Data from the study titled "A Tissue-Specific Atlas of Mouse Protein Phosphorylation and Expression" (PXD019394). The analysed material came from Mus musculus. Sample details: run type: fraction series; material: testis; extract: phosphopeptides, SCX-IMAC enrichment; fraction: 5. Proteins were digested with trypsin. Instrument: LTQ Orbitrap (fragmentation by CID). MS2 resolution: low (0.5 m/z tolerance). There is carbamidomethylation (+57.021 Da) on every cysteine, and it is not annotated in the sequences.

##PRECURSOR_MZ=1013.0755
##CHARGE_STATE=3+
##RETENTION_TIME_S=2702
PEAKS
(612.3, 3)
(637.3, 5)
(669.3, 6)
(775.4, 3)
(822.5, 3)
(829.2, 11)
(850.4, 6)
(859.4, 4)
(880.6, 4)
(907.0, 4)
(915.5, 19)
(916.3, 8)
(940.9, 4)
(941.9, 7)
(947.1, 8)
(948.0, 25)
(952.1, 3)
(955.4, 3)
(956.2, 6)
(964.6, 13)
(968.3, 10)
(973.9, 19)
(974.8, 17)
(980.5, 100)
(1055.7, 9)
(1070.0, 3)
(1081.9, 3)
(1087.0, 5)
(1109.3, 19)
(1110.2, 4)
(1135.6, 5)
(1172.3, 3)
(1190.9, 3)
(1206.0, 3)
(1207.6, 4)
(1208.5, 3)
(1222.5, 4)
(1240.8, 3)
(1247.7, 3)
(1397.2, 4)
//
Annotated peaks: 669.3 [y6+], 829.2 [y7+ +C], 1109.3 [y9+ +S(ph)L], 1222.5 [y10+ +I], 637.3 [b6+], 1135.6 [b11+], 775.4 [b15++], 964.6 [b18++ +S(ph)VI], 1055.7 [b20-H3PO4++], 1397.2 [b26-H3PO4++], 980.5 [precursor-H3PO4+++], 1110.2 [y9+ isotope]
Sequence: ANDAHQPSGPCALDDS(ph)VIS(ph)LCGSSQYK [toss-up, 55%]; else ANDAHQPS(ph)GPCALDDSVIS(ph)LCGSSQYK [long shot, 35%]
These differ only in where the modification sits.
Protein match: RNA-binding protein 44 (Rbm44, Q3V089)
Taxon: Mus musculus
Neutral mass: 3036.205 Da